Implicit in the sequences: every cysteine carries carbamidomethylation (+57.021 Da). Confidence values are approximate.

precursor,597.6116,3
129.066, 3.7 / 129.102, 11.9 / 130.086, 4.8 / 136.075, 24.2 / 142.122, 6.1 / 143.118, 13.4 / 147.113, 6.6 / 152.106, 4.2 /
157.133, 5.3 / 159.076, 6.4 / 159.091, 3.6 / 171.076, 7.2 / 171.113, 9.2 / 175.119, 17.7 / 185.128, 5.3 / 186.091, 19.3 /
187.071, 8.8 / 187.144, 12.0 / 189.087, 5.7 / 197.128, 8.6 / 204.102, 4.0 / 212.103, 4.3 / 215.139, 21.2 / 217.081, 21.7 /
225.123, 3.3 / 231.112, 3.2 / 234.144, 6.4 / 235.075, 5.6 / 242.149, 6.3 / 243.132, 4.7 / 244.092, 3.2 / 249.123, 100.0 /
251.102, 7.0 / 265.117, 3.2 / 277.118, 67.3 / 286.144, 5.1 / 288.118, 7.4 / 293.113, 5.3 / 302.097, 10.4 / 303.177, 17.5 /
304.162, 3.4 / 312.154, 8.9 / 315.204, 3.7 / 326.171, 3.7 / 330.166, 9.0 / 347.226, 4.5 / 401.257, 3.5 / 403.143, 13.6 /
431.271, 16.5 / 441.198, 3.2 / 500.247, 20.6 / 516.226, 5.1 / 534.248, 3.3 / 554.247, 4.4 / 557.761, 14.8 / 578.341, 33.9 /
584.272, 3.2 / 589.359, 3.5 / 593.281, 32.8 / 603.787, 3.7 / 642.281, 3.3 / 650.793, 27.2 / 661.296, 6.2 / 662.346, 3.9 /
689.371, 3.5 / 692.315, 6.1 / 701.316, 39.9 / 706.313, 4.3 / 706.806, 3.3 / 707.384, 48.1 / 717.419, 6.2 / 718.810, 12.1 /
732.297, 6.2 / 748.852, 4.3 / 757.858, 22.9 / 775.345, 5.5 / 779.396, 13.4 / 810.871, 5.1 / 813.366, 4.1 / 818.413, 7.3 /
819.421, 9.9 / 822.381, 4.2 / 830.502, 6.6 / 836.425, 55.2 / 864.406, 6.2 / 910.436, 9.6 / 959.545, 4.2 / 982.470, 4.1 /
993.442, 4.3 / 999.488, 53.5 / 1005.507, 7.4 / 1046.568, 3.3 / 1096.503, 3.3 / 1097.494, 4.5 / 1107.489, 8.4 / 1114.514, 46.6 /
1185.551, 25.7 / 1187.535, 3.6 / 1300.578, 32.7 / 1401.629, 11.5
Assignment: FELTDADYEEFKQR (almost certain)
Mods: none | Chemical formula: C80H115N19O28 | Explained intensity: 74% | Bonds covered: 13 of 13 | Organism: Segatella baroniae | Precursor neutral mass: 1789.813 Da | Residues whose order the peaks leave open: none
Fragment ions:
mz,ion
136.075,imm. Y
159.076,int. DA-CO
175.119,y1
187.071,int. DA
187.144,int. LT-CO
189.087,int. TD-CO
197.128,int. LT-H2O
215.139,int. LT
217.081,int. TD
225.123,int. EL-H2O
243.132,int. EL
249.123,a2
265.117,int. YE-CO
277.118,b2
288.118,int. TDA
293.113,int. YE
302.097,int. DAD
303.177,y2
312.154,int. LTD-H2O
330.166,int. LTD
403.143,int. TDAD
431.271,y3
500.247,y7²⁺
557.761,y8²⁺
578.341,y4
584.272,y9-H2O²⁺
593.281,y9²⁺
642.281,y10-NH3²⁺
650.793,y10²⁺
689.371,y5-H2O
692.315,y11-H2O²⁺
701.316,y11²⁺
707.384,y5
748.852,y12-H2O²⁺
757.858,y12²⁺
818.413,y6-H2O
822.381,y13²⁺
836.425,y6
982.470,y7-NH3
999.488,y7
1096.503,y8-H2O
1097.494,y8-NH3
1114.514,y8
1185.551,y9
1300.578,y10
1401.629,y11

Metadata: Derived from Segatella baroniae B14. Protein extraction, SDS-PAGE, in-gel tryptic digest, STAGE tips; nano-LC (C18, 110 min gradient) on Q Exactive HF-X, label-free quantification with MaxQuant. Proteins were subjected to digestion with trypsin. These are HCD spectra.